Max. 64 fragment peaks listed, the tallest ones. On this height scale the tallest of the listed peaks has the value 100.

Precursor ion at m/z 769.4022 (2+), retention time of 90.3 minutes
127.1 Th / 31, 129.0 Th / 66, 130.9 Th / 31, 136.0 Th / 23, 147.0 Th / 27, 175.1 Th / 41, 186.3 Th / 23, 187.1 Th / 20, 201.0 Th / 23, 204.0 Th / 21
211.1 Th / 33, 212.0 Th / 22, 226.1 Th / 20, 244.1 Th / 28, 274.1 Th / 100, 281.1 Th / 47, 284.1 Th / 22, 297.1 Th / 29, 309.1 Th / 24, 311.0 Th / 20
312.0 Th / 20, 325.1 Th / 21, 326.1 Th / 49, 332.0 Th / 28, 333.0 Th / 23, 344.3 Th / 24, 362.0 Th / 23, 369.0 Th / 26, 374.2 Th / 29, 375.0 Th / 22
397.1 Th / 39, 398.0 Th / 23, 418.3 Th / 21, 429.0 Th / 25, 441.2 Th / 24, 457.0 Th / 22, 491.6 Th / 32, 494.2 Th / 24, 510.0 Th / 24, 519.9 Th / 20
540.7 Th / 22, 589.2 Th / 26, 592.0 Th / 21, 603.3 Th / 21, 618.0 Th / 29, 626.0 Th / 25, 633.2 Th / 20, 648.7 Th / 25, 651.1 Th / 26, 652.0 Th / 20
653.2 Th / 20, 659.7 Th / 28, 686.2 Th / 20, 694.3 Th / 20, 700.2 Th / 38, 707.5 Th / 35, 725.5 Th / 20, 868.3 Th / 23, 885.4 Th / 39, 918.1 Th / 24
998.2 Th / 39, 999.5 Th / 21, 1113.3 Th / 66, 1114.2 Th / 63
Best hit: GPK[Carbamyl]VDINAPDVDVR 90%
Theoretical neutral mass: 1536.7896 Da
Share of listed intensity explained: 18%
Bond coverage: 6 of 13
Protein: Neuroblast differentiation-associated protein AHNAK (AHNAK, Q09666)
Location: 3911-3924
Taxon: Homo sapiens
Observed mass: 1536.790 Da
Fragment ions: 127.1 is a2, 175.1 is y1, 274.1 is y2, 309.1 is b3-NH3, 326.1 is b3, 603.3 is y5, 700.2 is y6, 885.4 is y8

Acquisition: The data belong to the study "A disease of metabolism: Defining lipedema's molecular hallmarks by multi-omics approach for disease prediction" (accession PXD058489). This one is from Homo sapiens. Conditions of this sample: run type: fraction series; material: subcutaneous adipose tissue; fraction: gel slice 1. Protein cleavage by trypsin. Spectra from Orbitrap Fusion Lumos. Fragments were measured at unit resolution, so match them within 0.5 m/z.